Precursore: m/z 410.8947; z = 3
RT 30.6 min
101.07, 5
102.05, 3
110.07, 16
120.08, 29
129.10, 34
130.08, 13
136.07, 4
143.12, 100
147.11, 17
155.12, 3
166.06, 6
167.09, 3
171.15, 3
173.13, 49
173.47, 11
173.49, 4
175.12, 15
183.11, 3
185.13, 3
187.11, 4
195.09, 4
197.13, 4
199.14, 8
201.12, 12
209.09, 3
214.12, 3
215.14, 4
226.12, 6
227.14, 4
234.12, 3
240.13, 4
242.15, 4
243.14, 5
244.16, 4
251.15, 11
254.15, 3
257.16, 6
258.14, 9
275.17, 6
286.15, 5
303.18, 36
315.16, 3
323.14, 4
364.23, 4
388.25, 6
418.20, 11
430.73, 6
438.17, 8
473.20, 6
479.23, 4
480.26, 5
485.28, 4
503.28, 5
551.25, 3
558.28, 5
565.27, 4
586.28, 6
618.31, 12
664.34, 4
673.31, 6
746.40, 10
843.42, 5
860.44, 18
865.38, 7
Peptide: [+57.0215]-ITVNKDDIQK
ID confidence: moderate, 70%
Neutral mass: 1229.662 Da
Peak labels: Q immonium = 101.07, y1-H2O = 129.10, y1-NH3 = 130.08, a1 = 143.12, y1 = 147.11, y4-H2O^2 = 243.14, a2 = 244.16, b2-H2O = 254.15, y2-H2O = 257.16, y2-NH3 = 258.14, y2 = 275.17, int. TVN = 315.16, y3 = 388.25, y7^2 = 430.73, int. NKDD = 473.20, y8^2 = 480.26, b4 = 485.28, y4 = 503.28, y5 = 618.31, y6 = 746.40, b7 = 843.42, y7 = 860.44

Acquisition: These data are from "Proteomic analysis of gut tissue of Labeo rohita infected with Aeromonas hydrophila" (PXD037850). Taxonomy: Labeo rohita. Experimental condition: material: intestine tissue; treatment: vehicle (PBS injection); time: 48 hours post infection. Proteolysis: trypsin. The mass spectrometer used was Orbitrap Fusion, with HCD as the fragmentation method.